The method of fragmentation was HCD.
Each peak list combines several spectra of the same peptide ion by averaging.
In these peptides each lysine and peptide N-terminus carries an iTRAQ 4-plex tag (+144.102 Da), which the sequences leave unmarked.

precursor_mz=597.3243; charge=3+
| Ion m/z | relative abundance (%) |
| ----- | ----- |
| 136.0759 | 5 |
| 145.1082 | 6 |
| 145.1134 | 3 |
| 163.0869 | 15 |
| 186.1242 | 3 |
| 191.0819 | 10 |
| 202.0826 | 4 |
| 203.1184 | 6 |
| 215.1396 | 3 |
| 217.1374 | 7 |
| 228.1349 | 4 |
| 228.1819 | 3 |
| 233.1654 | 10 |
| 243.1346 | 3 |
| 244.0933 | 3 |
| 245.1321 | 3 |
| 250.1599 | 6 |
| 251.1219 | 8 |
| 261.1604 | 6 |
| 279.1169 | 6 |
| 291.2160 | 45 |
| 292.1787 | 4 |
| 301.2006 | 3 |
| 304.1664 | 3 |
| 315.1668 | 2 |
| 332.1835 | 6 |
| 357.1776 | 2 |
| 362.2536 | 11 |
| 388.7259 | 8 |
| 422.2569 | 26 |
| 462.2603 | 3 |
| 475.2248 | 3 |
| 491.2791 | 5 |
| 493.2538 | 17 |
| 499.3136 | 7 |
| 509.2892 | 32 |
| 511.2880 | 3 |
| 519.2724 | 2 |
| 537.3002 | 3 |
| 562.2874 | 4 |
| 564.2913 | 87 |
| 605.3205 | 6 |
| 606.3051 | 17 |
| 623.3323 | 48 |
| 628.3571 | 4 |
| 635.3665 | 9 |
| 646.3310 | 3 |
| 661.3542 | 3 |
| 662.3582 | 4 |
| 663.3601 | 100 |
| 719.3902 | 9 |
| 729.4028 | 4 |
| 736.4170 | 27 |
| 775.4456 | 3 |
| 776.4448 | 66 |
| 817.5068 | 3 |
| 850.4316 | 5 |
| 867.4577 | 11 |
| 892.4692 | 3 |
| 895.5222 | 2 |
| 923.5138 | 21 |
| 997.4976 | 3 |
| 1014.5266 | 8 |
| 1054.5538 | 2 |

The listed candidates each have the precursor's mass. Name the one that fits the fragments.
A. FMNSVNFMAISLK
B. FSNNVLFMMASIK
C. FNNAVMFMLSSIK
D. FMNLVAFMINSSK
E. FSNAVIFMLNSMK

Choice E, FSNAVIFMLNSMK. The b and y ions that match come to 2 for A, 3 for B, 2 for C, 2 for D and 14 for E.

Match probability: 99%
Peak assignments: 145.11: cleaved tag, 202.08: internal-SN, 203.12: y2-NH3++, 217.14: internal-ML-CO, 228.13: internal-LN, 233.17: internal-IF-CO, 245.13: internal-ML, 251.12: internal-FM-CO, 261.16: internal-IF, 279.12: internal-FM, 291.22: y1+, 292.18: b1+, 315.17: internal-LNS, 422.26: y2+, 491.28: y3-H2O+, 493.25: b3+, 509.29: y3+, 564.29: b4+, 605.32: y4-H2O+, 606.31: y4-NH3+, 623.33: y4+, 635.37: a5+, 646.33: b5-NH3+, 663.36: b5+, 719.39: y5-NH3+, 736.42: y5+, 776.44: b6+, 850.43: y6-NH3+, 867.46: y6+, 895.52: a7+, 923.51: b7+, 997.50: y7-NH3+, 1014.53: y7+, 1054.55: b8+